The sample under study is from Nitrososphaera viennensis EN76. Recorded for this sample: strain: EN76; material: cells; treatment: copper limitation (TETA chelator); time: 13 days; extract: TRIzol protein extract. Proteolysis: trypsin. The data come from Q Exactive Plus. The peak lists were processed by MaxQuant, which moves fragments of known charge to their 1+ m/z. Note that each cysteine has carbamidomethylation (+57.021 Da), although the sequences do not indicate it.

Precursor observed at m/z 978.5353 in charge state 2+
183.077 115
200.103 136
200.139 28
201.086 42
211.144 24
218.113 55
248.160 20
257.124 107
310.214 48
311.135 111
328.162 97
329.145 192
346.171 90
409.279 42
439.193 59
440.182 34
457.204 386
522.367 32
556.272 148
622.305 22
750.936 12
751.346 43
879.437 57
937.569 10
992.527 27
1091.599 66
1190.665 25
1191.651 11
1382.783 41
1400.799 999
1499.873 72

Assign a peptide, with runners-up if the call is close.
1. [+42.0106]-SAQQVPIVVLKEGTSETK - 0.99

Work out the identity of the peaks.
[(183.08, "b2-H2O"), (200.10, "AQ internal"), (201.09, "b2"), (211.14, "PI internal"), (248.16, "y2"), (257.12, "QQ internal"), (310.21, "VPI internal"), (311.14, "b3-H2O"), (328.16, "AQQ internal"), (329.15, "b3"), (409.28, "VPIV internal"), (439.19, "b4-H2O"), (440.18, "b4-NH3"), (457.20, "b4"), (522.37, "PIVVL internal"), (556.27, "b5"), (622.31, "y6"), (751.35, "y7"), (879.44, "y8"), (992.53, "y9"), (1091.60, "y10"), (1190.67, "y11"), (1382.78, "y13-H2O"), (1400.80, "y13"), (1499.87, "y14")]

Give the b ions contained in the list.
b2, b3, b4 and b5.

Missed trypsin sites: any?
Cleavage did not occur after K11; the total is 1.

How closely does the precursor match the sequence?
Error -0.8 ppm vs. calculated m/z 978.5360.

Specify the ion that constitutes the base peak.
m/z 1400.799 is y13: the last 13 residues (PIVVLKEGTSETK), charge 1+.